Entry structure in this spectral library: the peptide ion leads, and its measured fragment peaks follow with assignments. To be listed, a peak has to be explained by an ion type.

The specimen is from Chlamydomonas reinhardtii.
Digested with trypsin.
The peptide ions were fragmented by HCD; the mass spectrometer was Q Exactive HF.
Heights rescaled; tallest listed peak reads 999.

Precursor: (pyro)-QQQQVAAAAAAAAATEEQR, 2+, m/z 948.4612
175.12 149 y1
240.10 197 b2
257.12 254 int QQ
303.18 177 y2
351.13 64 b3-NH3
368.16 454 b3
385.18 212 int QQQ
432.22 102 y3
479.19 112 b4-NH3
496.21 886 b4
561.26 79 y4
567.29 174 a5
578.26 63 b5-NH3
595.28 999 b5
649.29 58 b6-NH3
662.31 195 y5
666.32 570 b6
733.35 272 y6
737.36 405 b7
804.38 361 y7
808.39 261 b8
875.42 429 y8
879.43 173 b9
946.46 508 y9
950.46 102 b10
1017.49 613 y10
1088.53 623 y11
1159.57 616 y12
1230.60 535 y13
1301.64 977 y14
1400.72 196 y15
Estimated probability: 0.99